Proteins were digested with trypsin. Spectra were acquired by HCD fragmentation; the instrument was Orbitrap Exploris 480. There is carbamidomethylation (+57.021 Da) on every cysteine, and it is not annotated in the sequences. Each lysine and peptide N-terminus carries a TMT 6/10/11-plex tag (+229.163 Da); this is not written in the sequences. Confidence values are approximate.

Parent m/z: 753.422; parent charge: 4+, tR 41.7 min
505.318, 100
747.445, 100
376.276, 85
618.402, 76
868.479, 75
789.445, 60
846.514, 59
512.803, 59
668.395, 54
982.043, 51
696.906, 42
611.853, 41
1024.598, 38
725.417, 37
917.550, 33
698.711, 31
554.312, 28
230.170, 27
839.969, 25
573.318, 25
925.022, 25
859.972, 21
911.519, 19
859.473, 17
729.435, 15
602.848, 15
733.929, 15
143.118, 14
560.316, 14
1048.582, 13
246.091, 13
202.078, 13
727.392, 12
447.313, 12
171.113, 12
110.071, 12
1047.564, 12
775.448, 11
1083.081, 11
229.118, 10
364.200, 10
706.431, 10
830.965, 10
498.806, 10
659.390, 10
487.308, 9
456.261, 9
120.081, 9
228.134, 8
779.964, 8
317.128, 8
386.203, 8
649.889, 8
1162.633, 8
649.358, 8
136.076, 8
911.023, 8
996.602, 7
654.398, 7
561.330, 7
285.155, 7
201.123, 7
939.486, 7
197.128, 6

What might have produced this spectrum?
ERPDALLPTLGGQTGLNMAVELEK
Estimated confidence: 0.98
Alternative assignments: -

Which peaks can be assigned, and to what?
y1 = 376.276; y2 = 505.318; y3 = 618.402; y4 = 747.445; y5 = 846.514; y6 = 917.550; y7 = 1048.582; y8 = 1162.633; b4 = 727.392; b4++ = 364.200; b6 = 911.519; b6++ = 456.261; b7 = 1024.598; b7++ = 512.803; b8++ = 561.330; b9++ = 611.853; b10++ = 668.395; b11++ = 696.906; b12++ = 725.417; b13++ = 789.445; b14++ = 839.969; b15++ = 868.479; b16++ = 925.022; b17++ = 982.043; b18++ = 1047.564; b19++ = 1083.081; y2-H2O = 487.308; y4-H2O = 729.435; b9-H2O++ = 602.848; b10-H2O++ = 659.390; b14-H2O++ = 830.965; b15-H2O++ = 859.473; b15-NH3++ = 859.972; a7 = 996.602; internal-LG-CO = 143.118; internal-LG = 171.113; internal-VE-CO = 201.123; internal-LN = 228.134; internal-VE = 229.118; internal-NM = 246.091; internal-GLN = 285.155; internal-NMA = 317.128; internal-TGLN = 386.203; tag ion = 230.170

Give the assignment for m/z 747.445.
Peak m/z 747.445 -> y4: the last 4 residues (ELEK), charge 1+.

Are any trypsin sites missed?
It has none.